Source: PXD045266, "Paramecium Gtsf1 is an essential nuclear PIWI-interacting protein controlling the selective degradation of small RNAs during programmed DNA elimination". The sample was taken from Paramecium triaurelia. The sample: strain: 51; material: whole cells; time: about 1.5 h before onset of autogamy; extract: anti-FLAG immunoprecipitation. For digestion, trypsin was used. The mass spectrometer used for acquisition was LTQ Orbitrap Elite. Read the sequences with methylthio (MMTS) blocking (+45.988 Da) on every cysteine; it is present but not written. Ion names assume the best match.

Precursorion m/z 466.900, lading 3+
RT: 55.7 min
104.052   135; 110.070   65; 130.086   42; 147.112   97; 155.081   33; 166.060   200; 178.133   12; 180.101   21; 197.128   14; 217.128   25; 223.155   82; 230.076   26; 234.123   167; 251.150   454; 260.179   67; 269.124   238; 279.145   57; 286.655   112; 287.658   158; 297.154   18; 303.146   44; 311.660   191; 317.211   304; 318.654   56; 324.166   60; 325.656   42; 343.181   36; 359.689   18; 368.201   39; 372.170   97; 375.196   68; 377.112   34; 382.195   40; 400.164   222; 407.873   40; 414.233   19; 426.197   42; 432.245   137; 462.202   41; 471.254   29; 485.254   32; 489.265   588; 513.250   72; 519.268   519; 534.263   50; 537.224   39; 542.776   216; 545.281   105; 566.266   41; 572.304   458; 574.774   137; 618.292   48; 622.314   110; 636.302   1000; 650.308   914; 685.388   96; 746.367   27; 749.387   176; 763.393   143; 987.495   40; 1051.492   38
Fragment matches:
* 147.112 = y1
* 432.245 = y4
* 489.265 = y5
* 636.302 = y6
* 318.654 = y6^2
* 749.387 = y7
* 375.196 = y7^2
* 1051.492 = y10
* 574.774 = y11^2
* 251.150 = b2
* 519.268 = b5
* 650.308 = b6
* 325.656 = b6^2
* 763.393 = b7
* 382.195 = b7^2
* 130.086 = y1-17
* 414.233 = y4-18
* 572.304 = y6-64
* 286.655 = y6-64^2
* 685.388 = y7-64
* 987.495 = y10-64
* 542.776 = y11-64^2
* 566.266 = y11-17^2
* 746.367 = b7-17
* 223.155 = a2
* 622.314 = a6
* 155.081 = PG internal
* 230.076 = GN[Deamidated]G internal
* 269.124 = PGN internal
* 377.112 = M[Oxidation]GN[Deamidated]G internal
* 400.164 = PGNM internal
* 513.250 = PGNML internal
* 104.052 = M immonium
* 110.070 = H immonium
Best hit: IHPGNMLM[Oxidation]GN[Deamidated]GLK 0.98
Modified residues: oxidation on M8 and deamidation on N10 | Calculated monoisotopic mass: 1397.6795 Da | Share of listed intensity explained: 77% | Cleavages seen: 8 of 12 | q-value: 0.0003 | Observed mass: 1397.678 Da | Stretches of unproven order: I1-H2, G4-N5, N10-L12